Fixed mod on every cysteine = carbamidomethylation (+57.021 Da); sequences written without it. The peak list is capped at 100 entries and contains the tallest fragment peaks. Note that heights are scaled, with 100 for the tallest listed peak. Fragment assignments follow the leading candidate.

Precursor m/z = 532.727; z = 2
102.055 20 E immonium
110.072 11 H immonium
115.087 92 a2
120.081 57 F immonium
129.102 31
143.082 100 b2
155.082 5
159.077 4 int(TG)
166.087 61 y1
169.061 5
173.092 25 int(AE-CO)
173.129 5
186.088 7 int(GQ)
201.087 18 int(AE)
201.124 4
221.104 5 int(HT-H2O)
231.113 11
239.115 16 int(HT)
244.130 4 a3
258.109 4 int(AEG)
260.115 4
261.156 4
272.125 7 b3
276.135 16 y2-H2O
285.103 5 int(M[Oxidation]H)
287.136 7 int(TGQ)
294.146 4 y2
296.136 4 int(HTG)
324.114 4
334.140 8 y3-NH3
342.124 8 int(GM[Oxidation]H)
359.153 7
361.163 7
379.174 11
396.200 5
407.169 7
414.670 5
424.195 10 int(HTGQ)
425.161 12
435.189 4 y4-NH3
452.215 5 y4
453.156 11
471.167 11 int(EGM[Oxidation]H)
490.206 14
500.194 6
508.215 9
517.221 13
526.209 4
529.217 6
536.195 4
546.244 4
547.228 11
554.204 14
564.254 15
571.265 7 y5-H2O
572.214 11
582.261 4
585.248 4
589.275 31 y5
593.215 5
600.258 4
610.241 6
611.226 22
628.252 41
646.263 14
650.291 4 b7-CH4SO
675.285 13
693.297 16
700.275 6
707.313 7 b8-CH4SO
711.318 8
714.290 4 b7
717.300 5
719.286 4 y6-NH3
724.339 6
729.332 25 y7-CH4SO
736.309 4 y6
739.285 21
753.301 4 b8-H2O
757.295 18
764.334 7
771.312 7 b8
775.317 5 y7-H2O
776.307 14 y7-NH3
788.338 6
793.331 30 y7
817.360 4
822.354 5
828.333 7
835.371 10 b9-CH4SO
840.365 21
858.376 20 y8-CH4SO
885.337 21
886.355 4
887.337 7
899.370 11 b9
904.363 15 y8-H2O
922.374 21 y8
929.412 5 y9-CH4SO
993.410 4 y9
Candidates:
1. AAEGM[Oxidation]HTGQF: very high
Modified residues: oxidation on M5; Molecular formula: C44H65N13O16S; Calculated mass: 1063.4393 Da; Share of listed intensity explained: 59%; Bond coverage: 9 of 9; Source protein: Large ribosomal subunit protein uL2 (rpl-8, Q9XVF7); Taxon: Caenorhabditis elegans; Residues the ladder does not order: none

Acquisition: Sampled organism(s): Caenorhabditis elegans. Sample details: strain: syp-4::ha(ie29); gfp::cosa-1(meIs8); genotype: HA-tagged SYP-4, GFP-tagged COSA-1; material: meiotic nuclei from germline; time: young adult (48 hours after L1); medium: peptone-enriched nematode growth medium with E. coli OP50; treatment: bait: anti-HA antibody (SYP-4::HA); extract: anti-HA immunoprecipitation, in-gel digestion. Protease used: chymotrypsin.